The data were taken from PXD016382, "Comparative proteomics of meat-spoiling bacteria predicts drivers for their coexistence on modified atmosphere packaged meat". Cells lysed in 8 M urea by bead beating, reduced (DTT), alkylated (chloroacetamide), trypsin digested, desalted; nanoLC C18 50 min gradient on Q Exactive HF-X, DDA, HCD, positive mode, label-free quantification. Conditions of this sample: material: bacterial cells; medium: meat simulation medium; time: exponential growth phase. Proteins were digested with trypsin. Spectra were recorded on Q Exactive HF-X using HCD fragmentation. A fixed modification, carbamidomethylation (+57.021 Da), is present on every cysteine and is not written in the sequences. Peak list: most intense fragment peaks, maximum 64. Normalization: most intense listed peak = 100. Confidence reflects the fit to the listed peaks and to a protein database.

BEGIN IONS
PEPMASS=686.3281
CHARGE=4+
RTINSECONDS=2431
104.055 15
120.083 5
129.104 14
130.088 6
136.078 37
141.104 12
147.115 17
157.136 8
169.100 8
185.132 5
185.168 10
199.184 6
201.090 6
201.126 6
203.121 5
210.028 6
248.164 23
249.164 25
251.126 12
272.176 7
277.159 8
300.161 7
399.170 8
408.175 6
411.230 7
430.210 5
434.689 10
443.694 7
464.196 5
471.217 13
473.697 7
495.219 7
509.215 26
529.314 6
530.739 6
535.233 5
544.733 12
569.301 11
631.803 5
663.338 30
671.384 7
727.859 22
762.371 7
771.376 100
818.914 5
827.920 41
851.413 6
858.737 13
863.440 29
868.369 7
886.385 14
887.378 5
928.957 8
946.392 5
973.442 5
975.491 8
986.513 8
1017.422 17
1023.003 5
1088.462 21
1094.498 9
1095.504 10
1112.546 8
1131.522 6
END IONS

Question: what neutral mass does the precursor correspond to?
2741.283 Da, the result of (m/z minus 1.00728) times 4.

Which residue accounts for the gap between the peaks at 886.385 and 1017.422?
It works out to 131.037, which fits methionine (M) (residue mass 131.040).

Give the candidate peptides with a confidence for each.
APGGDHYSTMALSEGRPPAYDSAYTK, probability 0.99

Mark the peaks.
104.06  immonium M
129.10  y1-H2O
130.09  y1-NH3
136.08  immonium Y
141.10  a2
147.12  y1
157.14  int. AL-CO
169.10  b2
185.13  int. AL
201.13  int. LS
248.16  y2
411.23  y3
430.21  int. SEGR
434.69  b9-H2O²⁺
443.69  b9²⁺
464.20  int. PGGDH
509.22  b10²⁺
535.23  b6
544.73  b11²⁺
569.30  y5
663.34  y12²⁺
727.86  y13²⁺
762.37  y14-H2O²⁺
771.38  y14²⁺
818.91  y15-H2O²⁺
827.92  y15²⁺
858.74  y24³⁺
863.44  y16²⁺
868.37  b9-H2O
886.39  b9
928.96  y17²⁺
1017.42  b10
1023.00  y19²⁺
1088.46  b11
1095.50  y10-NH3
1112.55  y10

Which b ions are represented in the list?
b2, b6, b9, b10 and b11.

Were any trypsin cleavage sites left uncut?
Missed sites: 0.

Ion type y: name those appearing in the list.
y1, y2, y3, y5, y10, y12, y13, y14, y15, y16, y17, y19 and y24.

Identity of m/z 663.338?
The ion at m/z 663.338 is y12²⁺, corresponding to the last 12 residues (GRPPAYDSAYTK), charge 2+.